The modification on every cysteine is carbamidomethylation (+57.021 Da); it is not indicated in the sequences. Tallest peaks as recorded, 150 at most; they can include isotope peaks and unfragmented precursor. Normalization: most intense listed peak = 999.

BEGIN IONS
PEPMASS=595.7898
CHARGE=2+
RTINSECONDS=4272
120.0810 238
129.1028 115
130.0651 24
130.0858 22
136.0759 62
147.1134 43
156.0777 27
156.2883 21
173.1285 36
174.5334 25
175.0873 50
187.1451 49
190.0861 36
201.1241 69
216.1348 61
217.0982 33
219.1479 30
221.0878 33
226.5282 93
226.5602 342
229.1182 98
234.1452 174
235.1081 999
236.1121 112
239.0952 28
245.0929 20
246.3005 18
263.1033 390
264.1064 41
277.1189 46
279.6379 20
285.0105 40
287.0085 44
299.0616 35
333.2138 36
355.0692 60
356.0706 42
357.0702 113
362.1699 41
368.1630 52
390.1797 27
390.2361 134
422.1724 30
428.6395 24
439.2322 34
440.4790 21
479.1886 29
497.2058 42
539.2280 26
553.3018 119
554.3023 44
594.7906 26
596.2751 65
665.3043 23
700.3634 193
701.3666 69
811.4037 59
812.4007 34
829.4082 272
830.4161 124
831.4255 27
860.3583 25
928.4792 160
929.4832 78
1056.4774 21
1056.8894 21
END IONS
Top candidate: DFVEFYGVSK
Reliability: 99%
Runners-up: none
Formula: C57H79N11O17 | Mass error: -0.4 ppm | Intensity explained: 72% | Bond coverage: 8 of 9 | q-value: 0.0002 | Source protein: Alpha-1,4 glucan phosphorylase (FOMPIDRAFT_1124792, S8FLU7) | Protein positions: 501-510 | Measured neutral mass: 1189.565 Da
Explained peaks:
  147.1134 y1
  234.1452 y2
  333.2138 y3
  390.2361 y4
  553.3018 y5
  700.3634 y6
  829.4082 y7
  928.4792 y8
  263.1033 b2
  362.1699 b3
  129.1028 y1-H2O
  130.0858 y1-NH3
  216.1348 y2-H2O
  811.4037 y7-H2O
  245.0929 b2-H2O
  235.1081 a2
  201.1241 internal VE-CO
  229.1182 internal VE
  277.1189 internal EF
  368.1630 internal FYG
  497.2058 internal EFYG
  120.0810 immonium F
  136.0759 immonium Y
  236.1121 a2 13C
  264.1064 b2 13C
  554.3023 y5 13C
  701.3666 y6 13C
  812.4007 y7-H2O 13C
  830.4161 y7 13C
  831.4255 y7 13C2
  929.4832 y8 13C

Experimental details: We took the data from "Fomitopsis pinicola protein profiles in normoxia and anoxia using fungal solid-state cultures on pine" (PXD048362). Source species: Fomitopsis pinicola. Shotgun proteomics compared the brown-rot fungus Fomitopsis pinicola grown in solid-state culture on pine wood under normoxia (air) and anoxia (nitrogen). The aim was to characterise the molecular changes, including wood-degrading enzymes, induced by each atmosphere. Proteolytic enzyme: trypsin. These spectra were measured on Orbitrap Exploris 480.